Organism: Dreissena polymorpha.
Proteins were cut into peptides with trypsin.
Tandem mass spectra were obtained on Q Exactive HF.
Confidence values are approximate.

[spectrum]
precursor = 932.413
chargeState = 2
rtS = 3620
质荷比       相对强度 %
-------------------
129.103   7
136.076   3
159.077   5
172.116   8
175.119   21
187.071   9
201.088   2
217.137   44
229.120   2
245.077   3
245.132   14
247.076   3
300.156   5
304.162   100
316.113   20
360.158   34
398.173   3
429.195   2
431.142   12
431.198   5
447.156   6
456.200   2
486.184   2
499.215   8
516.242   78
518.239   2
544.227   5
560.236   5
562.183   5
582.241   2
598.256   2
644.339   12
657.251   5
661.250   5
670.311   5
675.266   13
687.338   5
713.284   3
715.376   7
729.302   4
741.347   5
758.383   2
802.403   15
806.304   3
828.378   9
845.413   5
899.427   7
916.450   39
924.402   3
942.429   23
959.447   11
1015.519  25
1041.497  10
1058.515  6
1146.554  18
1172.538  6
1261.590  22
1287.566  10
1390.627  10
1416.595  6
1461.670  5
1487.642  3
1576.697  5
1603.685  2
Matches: {"MLDAEDMVNSAK(+43.01)PDER": 0.50}
Precursor neutral mass: 1862.811 Da
Ions assigned: y1 at 175.119, y2 at 304.162, y4 at 516.242, y5 at 687.338, y6 at 758.383, y7 at 845.413, y8 at 959.447, y9 at 1058.515, b2 at 245.132, b3 at 360.158, b4 at 431.198, b5 at 560.236, b6 at 675.266, b7 at 806.304, y4-NH3 at 499.215, y5-NH3 at 670.311, y6-NH3 at 741.347, y7-NH3 at 828.378, y8-NH3 at 942.429, y9-NH3 at 1041.497, y10-NH3 at 1172.538, y11-NH3 at 1287.566, y12-NH3 at 1416.595, y13-NH3 at 1487.642, b6-H2O at 657.251, a2 at 217.137, internal-SA at 159.077, internal-DA at 187.071, internal-AE at 201.088, internal-LD at 229.120, internal-ED at 245.077, internal-DM at 247.076, internal-LDA at 300.156, internal-DAE at 316.113, internal-LDAE at 429.195, internal-DAED at 431.142, internal-AEDM at 447.156